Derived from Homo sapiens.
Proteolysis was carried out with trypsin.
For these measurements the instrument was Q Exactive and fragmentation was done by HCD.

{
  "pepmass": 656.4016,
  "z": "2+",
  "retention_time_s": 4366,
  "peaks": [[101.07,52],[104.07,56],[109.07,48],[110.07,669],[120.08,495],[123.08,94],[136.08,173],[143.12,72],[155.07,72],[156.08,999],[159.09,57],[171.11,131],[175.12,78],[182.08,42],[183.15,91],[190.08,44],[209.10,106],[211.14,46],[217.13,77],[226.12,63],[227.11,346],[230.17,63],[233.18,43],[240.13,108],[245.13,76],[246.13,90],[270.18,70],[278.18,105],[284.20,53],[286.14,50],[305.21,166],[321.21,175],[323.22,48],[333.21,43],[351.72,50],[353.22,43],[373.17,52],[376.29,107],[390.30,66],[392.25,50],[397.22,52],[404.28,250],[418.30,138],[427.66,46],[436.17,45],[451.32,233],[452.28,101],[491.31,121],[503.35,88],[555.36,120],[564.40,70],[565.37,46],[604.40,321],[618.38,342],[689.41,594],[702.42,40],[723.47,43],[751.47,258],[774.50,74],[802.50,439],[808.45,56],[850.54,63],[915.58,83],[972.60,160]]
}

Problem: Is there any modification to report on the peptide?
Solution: Yes. To be listed: a TMTpro tag on the N-terminus.

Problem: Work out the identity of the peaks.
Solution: 156.08 y1, 110.07 immonium H, 689.41 b4, 802.50 b5, 227.11 y2, 618.38 b3, 404.28 b1, 305.21 whole tag, 972.60 b7, 171.11 int LG, 376.29 a1, 209.10 y2-H2O, 503.35 b2, 915.58 b6, 774.50 a5, 143.12 int LG-CO, 284.20 int ILG, 397.22 y4, 286.14 int VDA

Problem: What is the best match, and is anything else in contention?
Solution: (+304.21)-VVDAILGLAH
Confidence: 0.99

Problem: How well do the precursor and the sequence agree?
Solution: The error is +0.3 ppm, given a calculated m/z of 656.4014.